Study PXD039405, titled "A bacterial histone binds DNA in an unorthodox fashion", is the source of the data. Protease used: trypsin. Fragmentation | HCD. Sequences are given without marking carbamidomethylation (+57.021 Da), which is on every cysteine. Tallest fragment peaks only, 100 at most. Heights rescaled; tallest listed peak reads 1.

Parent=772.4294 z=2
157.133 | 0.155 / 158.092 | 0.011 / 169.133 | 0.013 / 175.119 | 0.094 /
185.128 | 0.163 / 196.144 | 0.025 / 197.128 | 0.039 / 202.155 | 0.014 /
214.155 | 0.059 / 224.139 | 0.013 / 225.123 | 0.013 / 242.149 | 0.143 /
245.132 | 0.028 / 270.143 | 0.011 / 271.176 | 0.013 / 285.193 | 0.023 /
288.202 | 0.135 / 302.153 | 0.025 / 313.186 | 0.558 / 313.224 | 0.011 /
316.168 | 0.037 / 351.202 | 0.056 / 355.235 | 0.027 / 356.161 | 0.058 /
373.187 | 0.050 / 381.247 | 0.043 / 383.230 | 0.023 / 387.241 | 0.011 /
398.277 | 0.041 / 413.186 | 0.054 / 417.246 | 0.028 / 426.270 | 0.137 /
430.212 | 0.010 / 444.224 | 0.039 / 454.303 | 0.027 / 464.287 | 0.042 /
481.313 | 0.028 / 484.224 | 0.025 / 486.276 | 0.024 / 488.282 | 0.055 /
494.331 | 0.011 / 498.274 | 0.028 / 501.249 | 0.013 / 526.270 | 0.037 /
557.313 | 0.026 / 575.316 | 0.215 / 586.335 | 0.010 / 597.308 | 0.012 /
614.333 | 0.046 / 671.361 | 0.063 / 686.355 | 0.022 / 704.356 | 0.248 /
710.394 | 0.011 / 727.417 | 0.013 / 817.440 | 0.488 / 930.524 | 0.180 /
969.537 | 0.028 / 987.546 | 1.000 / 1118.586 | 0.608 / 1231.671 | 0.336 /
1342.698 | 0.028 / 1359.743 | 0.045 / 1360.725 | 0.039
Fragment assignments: 175.119 (y1), 288.202 (y2), 417.246 (y3), 488.282 (y4), 575.316 (y5), 704.356 (y6), 817.440 (y7), 930.524 (y8), 987.546 (y9), 1118.586 (y10), 1231.671 (y11), 185.128 (b2), 313.186 (b3), 426.270 (b4), 557.313 (b5), 614.333 (b6), 727.417 (b7), 969.537 (b9), 158.092 (y1-NH3), 271.176 (y2-NH3), 1342.698 (y12-NH3), 671.361 (y12-H2O 2+), 597.308 (b6-NH3), 710.394 (b7-NH3), 157.133 (a2), 285.193 (a3), 398.277 (a4), 586.335 (a6), 214.155 (int(LQ-CO)), 242.149 (int(LQ)), 245.132 (int(LM)), 302.153 (int(LMG)), 355.235 (int(LQL)), 373.187 (int(QLM)), 430.212 (int(QLMG)), 486.276 (int(LQLM))
Best candidate: ALQLMGILESAELR (confidence 0.99)
Modified residues: none; Theoretical neutral mass: 1542.8440 Da; Error: +0.2 ppm; Measured neutral mass: 1542.844 Da; Order taken from the database: A1-L2